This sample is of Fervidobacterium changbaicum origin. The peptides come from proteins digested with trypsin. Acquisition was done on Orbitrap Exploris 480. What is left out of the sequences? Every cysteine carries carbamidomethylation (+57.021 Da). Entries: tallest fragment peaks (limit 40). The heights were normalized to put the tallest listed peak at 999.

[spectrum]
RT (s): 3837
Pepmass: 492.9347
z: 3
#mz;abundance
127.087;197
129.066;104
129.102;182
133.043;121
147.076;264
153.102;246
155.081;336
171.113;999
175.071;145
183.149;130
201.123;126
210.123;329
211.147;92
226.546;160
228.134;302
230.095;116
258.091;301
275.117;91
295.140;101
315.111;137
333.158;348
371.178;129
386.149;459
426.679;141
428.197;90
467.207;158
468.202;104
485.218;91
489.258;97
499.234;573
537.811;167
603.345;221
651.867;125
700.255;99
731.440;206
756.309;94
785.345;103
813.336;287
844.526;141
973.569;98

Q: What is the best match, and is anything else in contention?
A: {"SSDLTELKEVISR": "confident, 99%"}

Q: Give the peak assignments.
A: 147.076 is a2, 175.071 is b2, 537.811 is y9++, 603.345 is y5, 651.867 is y11++, 731.440 is y6, 844.526 is y7, 973.569 is y8

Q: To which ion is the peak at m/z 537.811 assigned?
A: m/z: 537.811 | Ion: y9++ | Description: the last 9 residues (TELKEVISR), charge 2+

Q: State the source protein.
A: Response regulator (CBS1_06460, A0ABX5QSB7), residues 103 to 115.